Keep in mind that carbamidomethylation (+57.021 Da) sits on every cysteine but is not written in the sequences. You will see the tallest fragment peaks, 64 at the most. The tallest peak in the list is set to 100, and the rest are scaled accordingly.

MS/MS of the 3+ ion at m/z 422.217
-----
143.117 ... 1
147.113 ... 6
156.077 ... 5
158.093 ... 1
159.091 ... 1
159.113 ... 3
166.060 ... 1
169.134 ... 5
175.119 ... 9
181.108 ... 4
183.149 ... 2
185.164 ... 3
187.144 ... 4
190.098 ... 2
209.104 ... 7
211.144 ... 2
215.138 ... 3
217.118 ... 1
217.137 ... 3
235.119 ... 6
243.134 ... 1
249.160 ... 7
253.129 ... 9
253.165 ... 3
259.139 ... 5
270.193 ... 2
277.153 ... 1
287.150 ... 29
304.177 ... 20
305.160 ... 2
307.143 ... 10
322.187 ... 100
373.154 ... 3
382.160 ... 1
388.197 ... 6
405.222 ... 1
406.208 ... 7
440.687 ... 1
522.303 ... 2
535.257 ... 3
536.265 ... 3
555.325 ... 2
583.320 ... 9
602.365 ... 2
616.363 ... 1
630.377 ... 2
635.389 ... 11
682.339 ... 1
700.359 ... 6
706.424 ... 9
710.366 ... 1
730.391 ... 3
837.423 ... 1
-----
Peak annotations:
y1 147.113
b3-H2O^2+ 175.119
b2-NH3 253.165
b2 270.193
y2 307.143
y4 535.257
a5 555.325
b5 583.320
b6 730.391
Top candidate: LRPSEFIDCK [0.90]
PTMs: only the fixed ones
Calculated mass: 1263.6282 Da
Intensity explained: 13%
Bonds covered: 5 of 9
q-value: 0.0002
Measured neutral mass: 1263.629 Da
Residues the ladder does not order: L1-R2, P3-E5, I7-D8

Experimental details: The sample was prepared from Caenorhabditis elegans. RNA pulldown study to find proteins that read 5-methylcytosine (m5C) and its oxidised derivatives (hm5C, hm5Cm, f5C) in C. elegans. Biotinylated RNA baits carrying modified cytosines in single-strand, double-strand and loop contexts were incubated with whole-worm lysates from gravid adults, with beads-only and unmodified-C baits as controls, in biological triplicate. Conditions of this sample: material: whole worm lysate, RNA bait pulldown; time: gravid adult; medium: NGM plates with E. coli HB101. Protein digestion was performed with trypsin. The mass spectrometer was Q Exactive. Charge deconvolution was applied to those fragments whose charge was readable.